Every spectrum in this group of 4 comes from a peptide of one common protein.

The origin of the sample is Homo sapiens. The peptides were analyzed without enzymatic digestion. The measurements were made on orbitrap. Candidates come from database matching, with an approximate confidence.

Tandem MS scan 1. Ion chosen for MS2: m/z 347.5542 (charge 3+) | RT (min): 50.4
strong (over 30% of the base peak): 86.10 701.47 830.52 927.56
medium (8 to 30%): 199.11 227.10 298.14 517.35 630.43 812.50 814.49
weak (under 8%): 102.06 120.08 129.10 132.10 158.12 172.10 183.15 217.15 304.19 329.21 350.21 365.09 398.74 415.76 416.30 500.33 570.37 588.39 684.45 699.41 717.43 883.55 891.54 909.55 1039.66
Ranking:
- IPEALTRKL, probability 99%
Interpreted peaks: 86.10 imm. L/I | 102.06 imm. E | 132.10 y1 | 183.15 a2 | 199.11 internal PE-CO | 227.10 internal PE | 298.14 internal PEA | 415.76 y7++ | 416.30 y3 | 517.35 y4 | 630.43 y5 | 684.45 y6-NH3 | 701.47 y6 | 812.50 y7-H2O | 830.52 y7 | 891.54 b8-H2O | 909.55 b8 | 927.56 y8

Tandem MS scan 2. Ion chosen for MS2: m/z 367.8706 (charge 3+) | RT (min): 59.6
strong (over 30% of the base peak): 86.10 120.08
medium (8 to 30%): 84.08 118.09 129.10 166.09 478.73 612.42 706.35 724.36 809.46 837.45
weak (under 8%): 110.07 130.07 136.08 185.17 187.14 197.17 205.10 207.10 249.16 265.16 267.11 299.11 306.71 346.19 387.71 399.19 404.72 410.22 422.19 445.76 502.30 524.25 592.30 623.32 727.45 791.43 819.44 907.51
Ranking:
- KEHEVTIFV, probability 99%
Interpreted peaks: 84.08 imm. K-NH3 | 86.10 imm. L/I | 110.07 imm. H | 118.09 y1 | 120.08 imm. F | 265.16 y2 | 267.11 internal EH | 410.22 b7-H2O++ | 524.25 b4 | 623.32 b5 | 706.35 b6-H2O | 724.36 b6 | 809.46 a7 | 819.44 b7-H2O | 837.45 b7

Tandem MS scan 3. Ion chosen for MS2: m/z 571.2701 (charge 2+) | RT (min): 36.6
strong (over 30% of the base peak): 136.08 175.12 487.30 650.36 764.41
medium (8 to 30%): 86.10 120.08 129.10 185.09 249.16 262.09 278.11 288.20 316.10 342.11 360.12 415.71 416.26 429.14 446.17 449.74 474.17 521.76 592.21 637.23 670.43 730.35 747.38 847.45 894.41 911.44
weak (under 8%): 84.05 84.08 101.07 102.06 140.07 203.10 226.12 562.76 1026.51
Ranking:
- ETM(ox)NYAQIR, probability 99%
Interpreted peaks: 84.05 imm. E-H2O | 86.10 imm. L/I | 101.07 imm. Q | 102.06 a1 | 136.08 imm. Y | 175.12 y1 | 203.10 a2 | 262.09 internal M(ox)N | 278.11 internal NY | 288.20 y2 | 360.12 b3-H2O | 416.26 y3 | 474.17 b4-H2O | 487.30 y4 | 562.76 prec-NH3++ | 637.23 b5-H2O | 650.36 y5 | 747.38 y6-NH3 | 764.41 y6 | 894.41 y7-NH3 | 911.44 y7

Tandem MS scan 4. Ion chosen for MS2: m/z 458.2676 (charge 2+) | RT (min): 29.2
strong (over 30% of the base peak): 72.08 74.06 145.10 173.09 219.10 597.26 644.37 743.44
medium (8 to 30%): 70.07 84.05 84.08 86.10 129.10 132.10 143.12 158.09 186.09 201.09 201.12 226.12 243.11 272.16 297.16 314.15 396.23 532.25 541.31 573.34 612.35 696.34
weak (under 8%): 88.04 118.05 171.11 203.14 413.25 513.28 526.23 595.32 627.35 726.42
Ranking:
- TAVAKNQAL, probability 99%
Interpreted peaks: 72.08 imm. V | 74.06 a1 | 84.05 imm. Q-NH3 | 84.08 imm. K-NH3 | 86.10 imm. L/I | 132.10 y1 | 143.12 internal AV-CO | 145.10 a2 | 171.11 internal AV | 173.09 b2 | 203.14 y2 | 243.11 internal NQ | 272.16 b3 | 314.15 internal NQA | 413.25 internal VAKN | 573.34 y5 | 627.35 y6-NH3 | 644.37 y6 | 726.42 y7-NH3 | 743.44 y7

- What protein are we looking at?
  ATP-citrate synthase (ACLY, P53396).

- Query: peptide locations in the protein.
  KEHEVTIFV (369-377), ETMNYAQIR (584-592), IPEALTRKL (601-609), TAVAKNQAL (771-779).

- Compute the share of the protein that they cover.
  36 of 1101 residues covered (3%).